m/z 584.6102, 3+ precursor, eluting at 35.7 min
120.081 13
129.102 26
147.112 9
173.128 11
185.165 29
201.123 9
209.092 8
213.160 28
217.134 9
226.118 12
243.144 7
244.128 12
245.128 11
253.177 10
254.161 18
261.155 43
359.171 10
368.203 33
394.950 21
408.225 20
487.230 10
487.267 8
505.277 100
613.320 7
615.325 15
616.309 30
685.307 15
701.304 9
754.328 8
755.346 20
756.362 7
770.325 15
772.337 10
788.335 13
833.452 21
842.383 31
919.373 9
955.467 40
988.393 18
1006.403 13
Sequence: RPNW[Oxidation]DSM[Oxidation]SLQPFNK
Confidence: 0.75
Also possible: other (0.25)
Measured neutral mass: 1750.809 Da
Fragment ions:
120.081 13 F immonium
129.102 26 y1-H2O
147.112 9 y1
173.128 11 internal SL-CO
185.165 29 none
201.123 9 internal SL
209.092 8 none
213.160 28 none
217.134 9 internal PF-CO
226.118 12 internal QP
243.144 7 y2-H2O
244.128 12 y2-NH3
245.128 11 internal PF
253.177 10 none
254.161 18 b2
261.155 43 y2
359.171 10 internal PFN
368.203 33 b3
394.950 21 none
408.225 20 y3
487.230 10 internal QPFN
487.267 8 y4-H2O
505.277 100 y4
613.320 7 none
615.325 15 none
616.309 30 y5-NH3
685.307 15 b5
701.304 9 none
754.328 8 b6-H2O
755.346 20 none
756.362 7 none
770.325 15 none
772.337 10 b6
788.335 13 none
833.452 21 y7
842.383 31 none
919.373 9 b7
955.467 40 none
988.393 18 b8-H2O
1006.403 13 b8

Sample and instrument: The protein sample was treated with trypsin for digestion. The instrument was Orbitrap Fusion.